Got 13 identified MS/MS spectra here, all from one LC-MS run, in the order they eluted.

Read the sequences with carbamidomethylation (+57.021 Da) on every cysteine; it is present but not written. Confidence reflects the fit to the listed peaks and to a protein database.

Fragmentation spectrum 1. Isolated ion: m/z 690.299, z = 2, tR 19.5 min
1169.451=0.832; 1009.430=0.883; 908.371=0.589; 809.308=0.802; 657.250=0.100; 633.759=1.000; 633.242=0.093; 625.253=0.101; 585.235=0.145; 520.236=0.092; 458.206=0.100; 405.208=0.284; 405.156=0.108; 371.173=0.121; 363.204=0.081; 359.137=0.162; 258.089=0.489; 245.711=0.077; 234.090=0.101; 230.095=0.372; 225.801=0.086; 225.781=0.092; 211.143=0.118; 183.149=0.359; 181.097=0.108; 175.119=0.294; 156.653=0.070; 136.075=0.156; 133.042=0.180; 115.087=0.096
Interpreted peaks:
175.119,y1
405.208,y3
520.236,y4
809.308,y6
405.156,y6^2+
908.371,y7
1009.430,y8
1169.451,y9
585.235,y9^2+
633.759,y10^2+
211.143,b2
371.173,b3
625.253,y10-NH3^2+
183.149,a2
230.095,PC-CO internal
258.089,PC internal
359.137,PCT internal
458.206,PCTV internal
133.042,Imm-C(cam)
Assignment: LPCTVCEDTER
Chance of being right: 0.99
Theoretical neutral mass: 1378.5857 Da | Explained intensity: 87% | Protein match: Tumor necrosis factor receptor superfamily member 16 (NGFR, P08138) | Taxon: Homo sapiens | Precursor neutral mass: 1378.583 Da

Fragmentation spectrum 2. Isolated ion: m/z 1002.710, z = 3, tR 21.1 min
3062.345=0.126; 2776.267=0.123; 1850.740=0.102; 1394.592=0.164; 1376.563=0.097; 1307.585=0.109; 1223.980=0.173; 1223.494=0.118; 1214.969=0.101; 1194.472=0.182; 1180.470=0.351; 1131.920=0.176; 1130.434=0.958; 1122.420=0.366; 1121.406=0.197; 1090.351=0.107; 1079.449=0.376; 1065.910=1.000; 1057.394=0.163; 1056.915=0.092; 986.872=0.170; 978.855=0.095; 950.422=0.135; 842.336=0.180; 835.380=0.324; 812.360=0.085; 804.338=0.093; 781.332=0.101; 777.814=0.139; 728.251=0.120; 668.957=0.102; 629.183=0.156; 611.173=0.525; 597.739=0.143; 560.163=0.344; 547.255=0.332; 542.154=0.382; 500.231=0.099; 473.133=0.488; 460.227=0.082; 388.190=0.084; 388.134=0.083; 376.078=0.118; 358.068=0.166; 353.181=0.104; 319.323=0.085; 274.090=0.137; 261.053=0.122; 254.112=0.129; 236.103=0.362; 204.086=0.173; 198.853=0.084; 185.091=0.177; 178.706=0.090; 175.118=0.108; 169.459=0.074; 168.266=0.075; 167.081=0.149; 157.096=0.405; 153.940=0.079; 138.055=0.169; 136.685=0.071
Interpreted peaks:
175.118,y1
460.227,y4
547.255,y5
835.380,y7
950.422,y8
1079.449,y9
1194.472,y10
597.739,y10^2+
1307.585,y11
1394.592,y12
777.814,y13^2+
842.336,y14^2+
986.872,y16^2+
1065.910,y18^2+
1130.434,y19^2+
1223.494,y21^2+
1376.563,y12-H2O
1056.915,y18-H2O^2+
1057.394,y18-NH3^2+
1121.406,y19-H2O^2+
1214.969,y21-NH3^2+
157.096,PS-CO internal
167.081,PS-H2O internal
185.091,PS internal
500.231,PSSVE internal
Assignment: CTDPSSVEGTCEECSIDEDCKSNNGR
Chance of being right: 0.90
Theoretical neutral mass: 3005.1379 Da | Explained intensity: 49% | Protein match: Uromodulin (UMOD, P07911) | Taxon: Homo sapiens | Precursor neutral mass: 3005.108 Da

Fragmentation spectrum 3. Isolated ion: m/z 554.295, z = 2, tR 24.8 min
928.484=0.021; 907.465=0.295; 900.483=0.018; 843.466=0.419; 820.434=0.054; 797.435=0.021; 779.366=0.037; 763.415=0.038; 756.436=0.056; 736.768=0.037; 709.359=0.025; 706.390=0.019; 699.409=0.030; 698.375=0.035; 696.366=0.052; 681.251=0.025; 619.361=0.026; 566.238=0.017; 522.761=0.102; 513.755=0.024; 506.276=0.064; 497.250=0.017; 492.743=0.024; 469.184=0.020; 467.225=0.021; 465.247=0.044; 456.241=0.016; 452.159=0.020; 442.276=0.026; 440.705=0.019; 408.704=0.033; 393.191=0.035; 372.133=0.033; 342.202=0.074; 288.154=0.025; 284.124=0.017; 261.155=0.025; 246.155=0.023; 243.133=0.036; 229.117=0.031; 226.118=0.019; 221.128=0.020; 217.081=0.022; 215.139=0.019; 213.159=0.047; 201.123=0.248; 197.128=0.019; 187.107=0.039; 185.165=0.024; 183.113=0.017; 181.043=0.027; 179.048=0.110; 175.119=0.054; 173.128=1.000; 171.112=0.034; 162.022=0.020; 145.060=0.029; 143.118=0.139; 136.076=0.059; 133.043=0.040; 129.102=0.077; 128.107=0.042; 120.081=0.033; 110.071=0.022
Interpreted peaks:
175.119,y1
246.155,y2
393.191,y3
506.276,y4
619.361,y5
706.390,y6
763.415,y7
820.434,y8
907.465,y9
201.123,b2
288.154,b3
442.276,y4-CH4SO
699.409,y7-CH4SO
756.436,y8-CH4SO
843.466,y9-CH4SO
183.113,b2-H2O
173.128,a2
145.060,SG internal
187.107,VS internal
Assignment: TVSGGSLLM[Oxidation]AR
Chance of being right: 0.99
Theoretical neutral mass: 1106.5754 Da | Explained intensity: 61% | Protein match: Roundabout homolog 4 (ROBO4, Q8WZ75) | Taxon: Homo sapiens | Precursor neutral mass: 1106.575 Da

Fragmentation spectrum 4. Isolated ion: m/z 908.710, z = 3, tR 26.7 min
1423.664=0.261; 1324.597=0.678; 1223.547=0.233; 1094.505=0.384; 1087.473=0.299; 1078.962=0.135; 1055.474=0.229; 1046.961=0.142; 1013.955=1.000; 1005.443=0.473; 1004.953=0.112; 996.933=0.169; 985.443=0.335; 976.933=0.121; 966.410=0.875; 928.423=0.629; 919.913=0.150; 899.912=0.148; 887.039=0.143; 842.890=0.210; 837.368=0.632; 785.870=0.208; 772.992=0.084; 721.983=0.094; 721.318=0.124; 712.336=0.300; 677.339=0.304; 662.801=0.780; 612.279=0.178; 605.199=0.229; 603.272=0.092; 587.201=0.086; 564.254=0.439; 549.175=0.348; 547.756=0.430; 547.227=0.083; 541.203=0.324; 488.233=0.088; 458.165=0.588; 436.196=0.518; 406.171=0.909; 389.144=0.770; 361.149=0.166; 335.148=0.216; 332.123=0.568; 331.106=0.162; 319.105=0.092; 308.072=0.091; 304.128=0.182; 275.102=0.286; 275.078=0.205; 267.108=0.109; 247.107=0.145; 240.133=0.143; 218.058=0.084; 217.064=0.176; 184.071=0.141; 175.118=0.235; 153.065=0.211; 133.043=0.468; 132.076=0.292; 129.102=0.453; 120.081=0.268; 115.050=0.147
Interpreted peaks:
175.118,y1
335.148,y2
436.196,y3
564.254,y4
677.339,y5
837.368,y6
966.410,y7
1094.505,y8
547.756,y8^2+
1223.547,y9
612.279,y9^2+
1324.597,y10
662.801,y10^2+
1423.664,y11
712.336,y11^2+
785.870,y12^2+
842.890,y13^2+
899.912,y14^2+
928.423,y15^2+
985.443,y16^2+
1013.955,y17^2+
547.227,y4-NH3
603.272,y9-H2O^2+
919.913,y15-NH3^2+
976.933,y16-NH3^2+
1004.953,y17-H2O^2+
1005.443,y17-NH3^2+
275.102,b2-H2O
332.123,b3-H2O
389.144,b4-H2O
549.175,b5-H2O
115.050,GG internal
218.058,GC internal
275.078,GGC internal
488.233,TEKE internal
120.081,Imm-F
133.043,Imm-C(cam)
Assignment: Q[Deamidated]YGGCMGNGNNFVTEKECLQTCR
Chance of being right: 0.90
Alternative assignments: QYGGCMGNGNNFVTEKECLQTCR at M+1 0.10
Theoretical neutral mass: 2723.1196 Da | Explained intensity: 69% | Protein match: Protein AMBP (AMBP, P02760) | Taxon: Homo sapiens | Precursor neutral mass: 2723.108 Da

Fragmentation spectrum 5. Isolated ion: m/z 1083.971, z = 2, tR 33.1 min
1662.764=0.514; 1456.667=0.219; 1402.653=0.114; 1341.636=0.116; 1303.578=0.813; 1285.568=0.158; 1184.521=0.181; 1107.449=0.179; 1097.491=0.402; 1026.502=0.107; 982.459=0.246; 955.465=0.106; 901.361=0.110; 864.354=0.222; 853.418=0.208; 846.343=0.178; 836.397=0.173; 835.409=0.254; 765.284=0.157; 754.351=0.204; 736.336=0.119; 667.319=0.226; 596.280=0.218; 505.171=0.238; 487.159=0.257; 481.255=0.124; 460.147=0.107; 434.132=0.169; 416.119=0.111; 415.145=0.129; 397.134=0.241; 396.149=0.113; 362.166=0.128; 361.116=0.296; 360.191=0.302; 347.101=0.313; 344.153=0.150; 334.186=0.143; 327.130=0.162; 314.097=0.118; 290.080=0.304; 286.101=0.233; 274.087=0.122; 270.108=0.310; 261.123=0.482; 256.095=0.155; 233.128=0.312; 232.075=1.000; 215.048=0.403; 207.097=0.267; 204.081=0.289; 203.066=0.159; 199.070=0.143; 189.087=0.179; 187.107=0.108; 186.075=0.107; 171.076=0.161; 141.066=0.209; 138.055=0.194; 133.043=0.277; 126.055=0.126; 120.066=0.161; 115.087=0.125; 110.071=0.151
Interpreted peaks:
120.066,y1
207.097,y2
1107.449,y10
1303.578,y12
1402.653,y13
1662.764,y15
232.075,b2
361.116,b3
505.171,b5
765.284,b7
864.354,b8
189.087,y2-H2O
1285.568,y12-H2O
487.159,b5-H2O
846.343,b8-H2O
204.081,a2
334.186,PVH internal
347.101,CEG internal
360.191,PYV internal
434.132,CEGS internal
481.255,PVHF internal
596.280,PVHFD internal
667.319,PVHFDA internal
110.071,Imm-H
133.043,Imm-C(cam)
Assignment: ACEGSPYVPVHFDASVEDST
Chance of being right: 0.90
Theoretical neutral mass: 2165.9212 Da | Explained intensity: 49% | Protein match: Ribonuclease pancreatic (RNASE1, P07998) | Taxon: Homo sapiens | Precursor neutral mass: 2165.927 Da

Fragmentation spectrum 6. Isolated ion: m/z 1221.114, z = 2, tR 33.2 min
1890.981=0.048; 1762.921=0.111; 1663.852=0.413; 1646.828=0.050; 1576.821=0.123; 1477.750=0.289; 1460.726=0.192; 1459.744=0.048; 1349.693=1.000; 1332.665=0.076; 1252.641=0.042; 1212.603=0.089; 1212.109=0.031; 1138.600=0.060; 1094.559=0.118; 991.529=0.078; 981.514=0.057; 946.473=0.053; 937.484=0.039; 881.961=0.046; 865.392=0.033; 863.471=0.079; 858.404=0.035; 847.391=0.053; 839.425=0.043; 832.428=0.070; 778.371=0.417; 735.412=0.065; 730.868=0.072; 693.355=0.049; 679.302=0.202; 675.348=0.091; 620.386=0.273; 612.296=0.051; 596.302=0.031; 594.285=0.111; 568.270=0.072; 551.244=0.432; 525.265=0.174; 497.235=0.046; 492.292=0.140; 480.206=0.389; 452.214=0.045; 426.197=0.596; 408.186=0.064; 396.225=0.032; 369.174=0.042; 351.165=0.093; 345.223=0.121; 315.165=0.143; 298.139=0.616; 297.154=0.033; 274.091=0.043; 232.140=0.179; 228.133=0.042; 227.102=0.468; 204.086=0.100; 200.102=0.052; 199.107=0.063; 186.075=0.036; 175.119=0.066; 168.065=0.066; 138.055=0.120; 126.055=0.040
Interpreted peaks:
175.119,y1
232.140,y2
345.223,y3
492.292,y4
620.386,y5
735.412,y6
863.471,y7
991.529,y8
1138.600,y9
1252.641,y10
1349.693,y11
675.348,y11^2+
1477.750,y12
1576.821,y13
1663.852,y14
832.428,y14^2+
1762.921,y15
881.961,y15^2+
1890.981,y16
981.514,y17^2+
1094.559,y19^2+
351.165,b4
480.206,b5
551.244,b6
679.302,b7
778.371,b8
1332.665,y11-NH3
1459.744,y12-H2O
1460.726,y12-NH3
730.868,y12-NH3^2+
1646.828,y14-NH3
937.484,y16-NH3^2+
847.391,b9-H2O
452.214,a5
1212.109,precursor-H2O^2+
1212.603,precursor-NH3^2+
199.107,PE-CO internal
200.102,AQ internal
227.102,PE internal
228.133,QV internal
297.154,QVS-H2O internal
298.139,APE internal
315.165,QVS internal
369.174,AAPE internal
426.197,PEAQ internal
525.265,PEAQV internal
612.296,PEAQVS internal
Assignment: [Gln->pyro-Glu]-QAAPEAQVSVQPNFQQDKFLGR
Chance of being right: 0.99
Theoretical neutral mass: 2440.2135 Da | Explained intensity: 89% | Protein match: Prostaglandin-H2 D-isomerase (PTGDS, P41222) | Taxon: Homo sapiens | Precursor neutral mass: 2440.213 Da

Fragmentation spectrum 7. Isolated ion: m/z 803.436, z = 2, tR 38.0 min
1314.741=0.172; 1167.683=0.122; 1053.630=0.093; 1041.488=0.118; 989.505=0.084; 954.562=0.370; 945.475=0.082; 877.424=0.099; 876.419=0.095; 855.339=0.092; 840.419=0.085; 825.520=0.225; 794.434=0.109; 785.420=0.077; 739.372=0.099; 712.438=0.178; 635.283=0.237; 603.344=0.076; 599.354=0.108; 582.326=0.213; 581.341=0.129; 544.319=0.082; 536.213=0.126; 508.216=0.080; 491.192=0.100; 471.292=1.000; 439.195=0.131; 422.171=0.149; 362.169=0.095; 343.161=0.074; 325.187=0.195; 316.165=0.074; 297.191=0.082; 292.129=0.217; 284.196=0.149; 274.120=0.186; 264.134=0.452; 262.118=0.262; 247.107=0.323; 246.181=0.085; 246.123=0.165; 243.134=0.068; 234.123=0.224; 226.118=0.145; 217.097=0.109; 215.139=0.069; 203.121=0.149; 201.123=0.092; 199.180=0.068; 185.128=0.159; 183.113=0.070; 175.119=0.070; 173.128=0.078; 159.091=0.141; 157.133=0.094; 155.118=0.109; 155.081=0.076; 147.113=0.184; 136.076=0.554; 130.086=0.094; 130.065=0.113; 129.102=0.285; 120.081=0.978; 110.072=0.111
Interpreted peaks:
147.113,y1
246.181,y2
471.292,y5
599.354,y6
712.438,y7
825.520,y8
954.562,y9
1053.630,y10
1167.683,y11
1314.741,y12
292.129,b2
439.195,b3
129.102,y1-H2O
130.086,y1-NH3
582.326,y6-NH3
274.120,b2-H2O
422.171,b3-NH3
536.213,b4-NH3
635.283,b5-NH3
876.419,b7-H2O
989.505,b8-H2O
264.134,a2
794.434,precursor-H2O^2+
155.081,PG internal
215.139,EL-CO internal
226.118,QP internal
234.123,FN-CO internal
243.134,EL internal
262.118,FN internal
325.187,PGAV internal
343.161,NVE internal
120.081,Imm-F
136.076,Imm-Y
877.424,b7-H2O M+1
Assignment: QYFNVELIQPGAVK
Chance of being right: 0.99
Theoretical neutral mass: 1604.8562 Da | Explained intensity: 70% | Protein match: Complement C3 (C3, P01024) | Taxon: Homo sapiens | Precursor neutral mass: 1604.857 Da

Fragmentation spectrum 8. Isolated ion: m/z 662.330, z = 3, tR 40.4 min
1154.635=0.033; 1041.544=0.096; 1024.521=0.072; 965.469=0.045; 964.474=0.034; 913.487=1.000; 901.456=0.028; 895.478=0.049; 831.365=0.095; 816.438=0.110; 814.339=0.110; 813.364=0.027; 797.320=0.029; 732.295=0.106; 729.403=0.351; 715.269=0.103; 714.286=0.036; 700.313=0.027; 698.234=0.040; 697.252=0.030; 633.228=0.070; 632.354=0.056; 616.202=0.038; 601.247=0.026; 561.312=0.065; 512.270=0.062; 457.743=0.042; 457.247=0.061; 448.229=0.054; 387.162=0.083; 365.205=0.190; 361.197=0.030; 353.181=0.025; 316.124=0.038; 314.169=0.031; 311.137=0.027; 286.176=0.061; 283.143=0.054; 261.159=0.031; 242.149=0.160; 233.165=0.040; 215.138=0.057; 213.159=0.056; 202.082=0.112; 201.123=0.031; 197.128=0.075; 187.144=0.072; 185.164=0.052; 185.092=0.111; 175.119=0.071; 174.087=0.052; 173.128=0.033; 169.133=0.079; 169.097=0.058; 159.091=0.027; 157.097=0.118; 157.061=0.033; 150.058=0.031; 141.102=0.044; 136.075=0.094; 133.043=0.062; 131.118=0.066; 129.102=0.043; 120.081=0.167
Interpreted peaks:
175.119,y1
361.197,y2
448.229,y3
561.312,y4
632.354,y5
729.403,y6
365.205,y6^2+
816.438,y7
913.487,y8
457.247,y8^2+
1041.544,y9
1154.635,y10
202.082,b2
316.124,b3
387.162,b4
633.228,b6
732.295,b7
831.365,b8
895.478,y8-H2O
1024.521,y9-NH3
512.270,y9-H2O^2+
616.202,b6-NH3
714.286,b7-H2O
715.269,b7-NH3
814.339,b8-NH3
174.087,a2
141.102,PA-CO internal
157.097,PS-CO internal
169.097,PA internal
173.128,LS-CO internal
185.092,PS internal
185.164,VL-CO internal
201.123,LS internal
213.159,VL internal
242.149,LQ internal
314.169,DVV internal
353.181,PSPA internal
159.091,Imm-W
Assignment: NSNAMDVVLQPSPALSWR
Chance of being right: 0.90
Theoretical neutral mass: 1983.9836 Da | Explained intensity: 75% | Protein match: Lysosomal alpha-glucosidase (GAA, P10253) | Taxon: Homo sapiens | Precursor neutral mass: 1983.968 Da

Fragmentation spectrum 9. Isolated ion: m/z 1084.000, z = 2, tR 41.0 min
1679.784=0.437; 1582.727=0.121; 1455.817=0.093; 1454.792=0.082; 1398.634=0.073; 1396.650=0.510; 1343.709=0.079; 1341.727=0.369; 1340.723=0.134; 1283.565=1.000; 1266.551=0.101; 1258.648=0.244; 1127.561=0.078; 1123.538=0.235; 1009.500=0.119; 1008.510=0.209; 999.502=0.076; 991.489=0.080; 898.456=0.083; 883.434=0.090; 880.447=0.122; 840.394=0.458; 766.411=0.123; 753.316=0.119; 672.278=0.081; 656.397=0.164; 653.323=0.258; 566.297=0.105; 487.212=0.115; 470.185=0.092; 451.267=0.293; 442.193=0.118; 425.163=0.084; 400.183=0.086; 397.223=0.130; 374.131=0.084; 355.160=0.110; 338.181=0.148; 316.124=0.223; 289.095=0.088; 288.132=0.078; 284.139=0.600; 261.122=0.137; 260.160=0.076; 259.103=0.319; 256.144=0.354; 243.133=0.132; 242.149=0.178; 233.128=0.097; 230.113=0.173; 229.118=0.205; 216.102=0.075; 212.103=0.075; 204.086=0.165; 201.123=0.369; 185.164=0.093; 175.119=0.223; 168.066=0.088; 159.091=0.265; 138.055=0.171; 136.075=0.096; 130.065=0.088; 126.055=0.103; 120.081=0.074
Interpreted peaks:
175.119,y1
338.181,y2
451.267,y3
566.297,y4
653.323,y5
766.411,y6
880.447,y7
1008.510,y8
1123.538,y9
1283.565,y10
1396.650,y11
1582.727,y12
1679.784,y13
840.394,y13^2+
229.118,b2
487.212,b5
883.434,b8
991.489,y8-NH3
1266.551,y10-NH3
355.160,b4-H2O
470.185,b5-NH3
753.316,b7-NH3
201.123,a2
212.103,NP internal
256.144,PW-CO internal
259.103,SGN internal
284.139,PW internal
397.223,PWI internal
672.278,PWICD internal
136.075,Imm-Y
159.091,Imm-W
Assignment: DISGNPWICDQNLSDLYR at M+1
Chance of being right: 0.90
Theoretical neutral mass: 2164.9848 Da | Explained intensity: 65% | Protein match: Leucine-rich alpha-2-glycoprotein (LRG1, P02750) | Taxon: Homo sapiens | Precursor neutral mass: 2165.985 Da (M+1 peak)

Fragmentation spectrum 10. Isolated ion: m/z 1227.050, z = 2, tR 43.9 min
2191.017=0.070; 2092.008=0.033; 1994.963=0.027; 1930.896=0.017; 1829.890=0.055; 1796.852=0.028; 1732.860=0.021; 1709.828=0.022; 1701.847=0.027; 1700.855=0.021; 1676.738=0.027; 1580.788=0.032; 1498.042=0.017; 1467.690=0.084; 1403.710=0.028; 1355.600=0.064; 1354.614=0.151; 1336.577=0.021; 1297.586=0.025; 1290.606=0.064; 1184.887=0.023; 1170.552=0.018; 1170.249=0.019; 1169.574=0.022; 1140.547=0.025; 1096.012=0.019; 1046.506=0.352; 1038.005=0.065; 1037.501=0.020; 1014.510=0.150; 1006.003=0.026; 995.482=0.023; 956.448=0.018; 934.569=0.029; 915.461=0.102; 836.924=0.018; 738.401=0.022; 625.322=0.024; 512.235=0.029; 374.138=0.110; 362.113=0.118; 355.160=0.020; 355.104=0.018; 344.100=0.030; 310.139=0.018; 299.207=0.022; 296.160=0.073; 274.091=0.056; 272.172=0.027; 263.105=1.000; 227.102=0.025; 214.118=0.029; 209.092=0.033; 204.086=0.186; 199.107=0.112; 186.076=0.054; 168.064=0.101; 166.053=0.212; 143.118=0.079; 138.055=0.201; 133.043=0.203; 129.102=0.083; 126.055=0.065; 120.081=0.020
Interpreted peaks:
166.053,y1
263.105,y2
1297.586,y10
1354.614,y11
1467.690,y12
1580.788,y13
1709.828,y14
1796.852,y15
1994.963,y17
2092.008,y18
1046.506,y18^2+
362.113,b3
2191.017,b19
1096.012,b19^2+
199.107,y2-CH4SO
374.138,y3-H2O
1290.606,y11-CH4SO
1732.860,y15-CH4SO
1014.510,y18-CH4SO^2+
1037.501,y18-H2O^2+
1038.005,y18-NH3^2+
344.100,b3-H2O
209.092,EP-H2O internal
227.102,EP internal
296.160,PPT internal
512.235,PPTSE internal
625.322,PPTSEL internal
120.081,Imm-F
133.043,Imm-C(cam)
Assignment: NSCPPTSELLGTSDRLFWEPM[Oxidation]
Chance of being right: 0.90
Theoretical neutral mass: 2452.1039 Da | Explained intensity: 67% | Protein match: Glutathione peroxidase 3 (GPX3, P22352) | Taxon: Homo sapiens | Precursor neutral mass: 2452.085 Da

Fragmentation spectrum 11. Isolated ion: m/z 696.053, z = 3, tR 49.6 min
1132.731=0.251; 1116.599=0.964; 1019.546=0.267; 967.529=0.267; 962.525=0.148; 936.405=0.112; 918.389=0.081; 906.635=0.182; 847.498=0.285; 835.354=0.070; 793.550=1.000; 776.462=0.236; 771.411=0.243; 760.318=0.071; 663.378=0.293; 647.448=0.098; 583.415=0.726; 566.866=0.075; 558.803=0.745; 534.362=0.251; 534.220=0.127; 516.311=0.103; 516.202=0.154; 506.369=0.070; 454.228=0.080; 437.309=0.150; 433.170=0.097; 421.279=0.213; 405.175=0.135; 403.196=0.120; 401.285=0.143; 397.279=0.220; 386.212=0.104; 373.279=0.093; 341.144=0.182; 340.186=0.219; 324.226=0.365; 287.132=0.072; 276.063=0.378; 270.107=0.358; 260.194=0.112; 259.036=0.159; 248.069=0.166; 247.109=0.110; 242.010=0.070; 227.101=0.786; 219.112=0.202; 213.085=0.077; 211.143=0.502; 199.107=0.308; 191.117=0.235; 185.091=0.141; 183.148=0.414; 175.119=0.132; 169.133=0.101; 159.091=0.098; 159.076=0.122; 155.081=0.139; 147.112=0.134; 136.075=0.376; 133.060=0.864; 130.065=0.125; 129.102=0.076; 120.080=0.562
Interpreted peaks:
147.112,y1
260.194,y2
373.279,y3
583.415,y5
793.550,y7
397.279,y7^2+
906.635,y8
1132.731,y10
566.866,y10^2+
219.112,b2
129.102,y1-H2O
403.196,b4-H2O
835.354,b8-H2O
936.405,b9-H2O
191.117,a2
270.107,PDG internal
324.226,LPL internal
340.186,PEL internal
421.279,LPLP internal
433.170,PDGY internal
437.309,LPLI internal
534.220,PDGYT internal
534.362,PLPLI internal
647.448,PLPLII internal
120.080,Imm-F
136.075,Imm-Y
Assignment: FATTPDGYTPELPLPLIIK
Chance of being right: 0.90
Theoretical neutral mass: 2085.1398 Da | Explained intensity: 41% | Protein match: Desmocollin-2 (DSC2, Q02487) | Taxon: Homo sapiens | Precursor neutral mass: 2085.137 Da
Probable co-eluting peptide: DCPGDALFDLLR, 2+, precursor 696.33. Ions: y1 175.119, b2 276.063, y3 401.285, y4 516.311, y5 663.378, y6 776.462, y7 847.498, y8 962.525, y9 1019.546, y10 1116.599

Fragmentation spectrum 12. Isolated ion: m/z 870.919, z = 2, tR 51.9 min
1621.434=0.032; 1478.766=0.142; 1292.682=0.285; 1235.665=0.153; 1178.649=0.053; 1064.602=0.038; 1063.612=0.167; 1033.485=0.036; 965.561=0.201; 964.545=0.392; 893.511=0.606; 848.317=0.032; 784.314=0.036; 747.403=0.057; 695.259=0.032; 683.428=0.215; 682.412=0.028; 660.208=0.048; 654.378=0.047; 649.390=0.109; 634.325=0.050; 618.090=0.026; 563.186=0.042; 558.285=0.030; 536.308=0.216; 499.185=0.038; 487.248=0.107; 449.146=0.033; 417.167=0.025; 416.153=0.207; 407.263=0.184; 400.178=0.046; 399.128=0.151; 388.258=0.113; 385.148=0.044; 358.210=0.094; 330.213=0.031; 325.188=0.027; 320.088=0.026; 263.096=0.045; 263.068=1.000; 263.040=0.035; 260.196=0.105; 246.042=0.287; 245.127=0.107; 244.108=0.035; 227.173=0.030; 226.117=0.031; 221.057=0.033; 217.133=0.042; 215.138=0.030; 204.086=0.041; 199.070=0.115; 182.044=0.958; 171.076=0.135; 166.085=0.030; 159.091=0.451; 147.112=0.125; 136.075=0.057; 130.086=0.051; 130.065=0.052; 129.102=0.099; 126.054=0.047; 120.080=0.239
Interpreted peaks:
147.112,y1
260.196,y2
407.263,y3
536.308,y4
649.390,y5
893.511,y7
964.545,y8
1063.612,y9
1178.649,y10
1235.665,y11
1292.682,y12
1478.766,y13
263.068,b2
449.146,b3
563.186,b5
848.317,b8
129.102,y1-H2O
130.086,y1-NH3
199.070,b2-CH4SO
385.148,b3-CH4SO
660.208,b6-H2O
217.133,PF-CO internal
244.108,WG internal
245.127,PF internal
358.210,PFI internal
416.153,WGGD internal
634.325,PFIEF internal
747.403,PFIEFL internal
120.080,Imm-F
159.091,Imm-W
Assignment: DM[Oxidation]WGGDVAPFIEFLK
Chance of being right: 0.99
Theoretical neutral mass: 1739.8229 Da | Explained intensity: 63% | Protein match: Protein FAM3C (FAM3C, Q92520) | Taxon: Homo sapiens | Precursor neutral mass: 1739.823 Da

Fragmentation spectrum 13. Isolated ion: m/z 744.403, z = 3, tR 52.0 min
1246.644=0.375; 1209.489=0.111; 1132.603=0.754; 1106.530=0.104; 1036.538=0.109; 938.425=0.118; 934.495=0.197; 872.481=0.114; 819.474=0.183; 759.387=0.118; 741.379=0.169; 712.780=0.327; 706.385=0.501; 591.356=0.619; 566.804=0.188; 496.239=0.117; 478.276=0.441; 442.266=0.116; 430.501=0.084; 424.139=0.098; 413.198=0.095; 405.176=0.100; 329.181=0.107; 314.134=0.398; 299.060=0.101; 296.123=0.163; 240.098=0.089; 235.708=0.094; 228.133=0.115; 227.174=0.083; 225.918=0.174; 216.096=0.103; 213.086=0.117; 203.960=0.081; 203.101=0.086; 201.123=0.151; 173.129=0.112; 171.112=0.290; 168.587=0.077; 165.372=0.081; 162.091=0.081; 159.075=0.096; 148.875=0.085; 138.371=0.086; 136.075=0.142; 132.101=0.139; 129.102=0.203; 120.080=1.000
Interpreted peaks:
478.276,y4
591.356,y5
706.385,y6
819.474,y7
934.495,y8
1132.603,y10
566.804,y10^2+
1246.644,y11
759.387,b7
872.481,b8
213.086,b2-H2O
314.134,b3-H2O
413.198,b4-H2O
741.379,b7-H2O
203.101,a2
171.112,IG internal
173.129,TV-CO internal
201.123,TV internal
216.096,SQ internal
227.174,LL internal
228.133,IN internal
329.181,SQL internal
442.266,SQLL internal
120.080,Imm-F
Assignment: ETTVSQLLINPTDLDIGRVF
Chance of being right: 0.90
Theoretical neutral mass: 2230.1845 Da | Explained intensity: 69% | Protein match: Kin of IRRE-like protein 1 (KIRREL1, Q96J84) | Taxon: Homo sapiens | Precursor neutral mass: 2230.187 Da

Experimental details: Sampled organism(s): Homo sapiens. Sample details: material: urine; clinical group: healthy; extract: protein fraction (ultrafiltration retentate, digested); fraction: fraction 3-5; method: LC-MS/MS, Q Exactive. Fragmented by HCD.